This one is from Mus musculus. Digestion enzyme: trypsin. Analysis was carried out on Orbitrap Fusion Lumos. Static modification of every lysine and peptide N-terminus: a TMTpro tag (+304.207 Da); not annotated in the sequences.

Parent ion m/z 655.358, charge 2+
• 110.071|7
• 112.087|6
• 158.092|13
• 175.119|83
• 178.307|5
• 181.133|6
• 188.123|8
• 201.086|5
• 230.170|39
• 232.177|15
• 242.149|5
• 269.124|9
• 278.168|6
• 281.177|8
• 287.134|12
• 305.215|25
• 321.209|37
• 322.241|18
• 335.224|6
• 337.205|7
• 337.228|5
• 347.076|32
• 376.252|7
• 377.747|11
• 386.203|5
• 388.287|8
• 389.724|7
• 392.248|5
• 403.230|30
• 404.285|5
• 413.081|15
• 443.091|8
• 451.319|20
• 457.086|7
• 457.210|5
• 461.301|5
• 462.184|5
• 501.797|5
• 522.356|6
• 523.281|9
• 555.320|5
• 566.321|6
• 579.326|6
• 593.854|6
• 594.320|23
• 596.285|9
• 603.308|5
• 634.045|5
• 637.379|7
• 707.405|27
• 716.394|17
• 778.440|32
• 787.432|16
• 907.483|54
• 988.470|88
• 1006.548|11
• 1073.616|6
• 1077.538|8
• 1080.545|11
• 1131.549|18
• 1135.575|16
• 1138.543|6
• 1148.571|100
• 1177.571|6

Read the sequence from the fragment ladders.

Precursor: m/z 655.358; charge: 2+; neutral mass: 1308.701 Da.

The y ladder begins at 19.018 (water plus a proton) and is read from the C-terminus:
y1 175.119: +156.101 = R
y3 403.230: +228.111 = perhaps D + L/I, or E + V, or M + P (order unknown)
y5 603.308: +200.078 = perhaps A + E, or C + P (order unknown)
y6 716.394: +113.086 = L/I
y7 787.432: +71.038 = A
Taking the last y ion from MH+ leaves 522.28 = perhaps A + M(+15.99), or M + S, after taking off the terminal +304.21 (order unknown)

Stepping through the b ions from the N-terminus, beginning from a proton (1.007):
b ion 523.281: +522.274 = perhaps A + M(+15.99), or M + S, after taking off the terminal +304.21 (order unknown)
b ion 594.320: +71.039 = A
b ion 707.405: +113.085 = L/I
b ion 778.440: +71.035 = A
b ion 907.483: +129.043 = E
b ion 1006.548: +99.065 = V
From the last b ion to the whole peptide (MH+ - H2O): 285.15 = perhaps E + R, or V + W (order unknown)

b 1006.548 plus y 175.119 differs from the neutral mass plus two protons by 129.05 = E

So far the sequence reads [gap 522.274]ALAEVER, with masses in place of the unread parts. L = Leu or Ile.

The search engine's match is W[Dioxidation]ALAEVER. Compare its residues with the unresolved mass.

522.274 = [TMTpro]-W[Dioxidation] (calculated 522.276)
Whole peptide: calculated 1308.700 Da, measured 1308.701.

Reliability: strong
Peaks accounted for:
175.119 → y1
907.483 → b5
778.440 → b4
403.230 → y3
707.405 → b3
305.215 → intact tag
594.320 → b2
716.394 → y6
787.432 → y7
158.092 → y1-NH3
287.134 → y2-NH3
1006.548 → b6
523.281 → b1
112.087 → immonium R-NH3
566.321 → a2
386.203 → y3-NH3
603.308 → y5